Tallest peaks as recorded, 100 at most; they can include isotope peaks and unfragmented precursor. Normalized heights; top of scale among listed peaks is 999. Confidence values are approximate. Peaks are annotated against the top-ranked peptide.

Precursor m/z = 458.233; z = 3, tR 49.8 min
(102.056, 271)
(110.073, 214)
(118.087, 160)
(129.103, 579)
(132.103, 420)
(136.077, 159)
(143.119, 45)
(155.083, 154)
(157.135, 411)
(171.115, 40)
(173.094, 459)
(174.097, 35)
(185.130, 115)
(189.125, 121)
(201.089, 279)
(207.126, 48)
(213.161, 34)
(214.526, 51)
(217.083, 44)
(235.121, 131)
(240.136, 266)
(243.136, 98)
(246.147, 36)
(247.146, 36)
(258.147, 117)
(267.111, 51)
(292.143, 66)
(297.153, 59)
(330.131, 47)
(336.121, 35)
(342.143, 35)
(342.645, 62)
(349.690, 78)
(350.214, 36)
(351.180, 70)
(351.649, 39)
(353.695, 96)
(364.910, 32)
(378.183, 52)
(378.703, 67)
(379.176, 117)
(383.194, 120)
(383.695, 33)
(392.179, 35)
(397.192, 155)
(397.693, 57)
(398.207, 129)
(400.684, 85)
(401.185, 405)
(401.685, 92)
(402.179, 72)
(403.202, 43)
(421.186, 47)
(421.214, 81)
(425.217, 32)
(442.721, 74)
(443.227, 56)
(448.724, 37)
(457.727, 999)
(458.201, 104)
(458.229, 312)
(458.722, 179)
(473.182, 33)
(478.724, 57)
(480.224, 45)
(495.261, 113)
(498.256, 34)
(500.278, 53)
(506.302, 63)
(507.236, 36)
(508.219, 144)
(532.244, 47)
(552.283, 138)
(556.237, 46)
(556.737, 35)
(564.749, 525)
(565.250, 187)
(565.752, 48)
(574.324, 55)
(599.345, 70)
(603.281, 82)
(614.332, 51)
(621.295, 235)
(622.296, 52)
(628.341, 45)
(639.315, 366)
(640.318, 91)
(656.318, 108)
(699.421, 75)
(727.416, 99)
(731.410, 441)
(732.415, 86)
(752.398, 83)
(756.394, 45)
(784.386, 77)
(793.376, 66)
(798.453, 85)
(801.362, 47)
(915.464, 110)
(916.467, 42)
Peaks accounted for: 132.103 (y1), 398.207 (y3), 495.261 (y4), 552.283 (y5), 639.315 (y6), 752.398 (y7), 915.464 (y8), 201.089 (b2), 330.131 (b3), 621.295 (b5), 243.136 (y2-18), 603.281 (b5-18), 173.094 (a2), 458.229 (p^3), 240.136 (internal ISG-18), 258.147 (internal ISG), 292.143 (internal GPH), 379.176 (internal SGPH), 403.202 (internal EKY-18), 421.186 (internal GPHE), 421.214 (internal EKY), 102.056 (imm. E), 110.073 (imm. H), 136.077 (imm. Y), 174.097 (a2 13C), 622.296 (b5 13C), 640.318 (y6 13C), 916.467 (y8 13C)
First choice: AEEKYISGPHEL, probability 0.99
Formula: C61H93N15O21
Calculated monoisotopic mass: 1371.6670 Da
Protein's organism: Homo sapiens
Residues the ladder does not order: A1-E2, H10-E11

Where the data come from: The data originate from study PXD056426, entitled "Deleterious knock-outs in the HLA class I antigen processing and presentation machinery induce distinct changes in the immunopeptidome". Organism: Homo sapiens. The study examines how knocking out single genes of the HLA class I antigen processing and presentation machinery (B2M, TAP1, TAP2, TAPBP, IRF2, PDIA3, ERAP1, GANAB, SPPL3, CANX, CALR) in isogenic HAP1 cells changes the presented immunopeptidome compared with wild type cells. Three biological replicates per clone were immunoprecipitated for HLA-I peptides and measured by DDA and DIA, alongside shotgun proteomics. Conditions of this sample: strain: HAP1; material: cultured cells; extract: HLA class I immunopeptides (W6/32 immunoprecipitation). Prep note: protease digestion skipped. Spectra were recorded on Q Exactive HF using HCD fragmentation.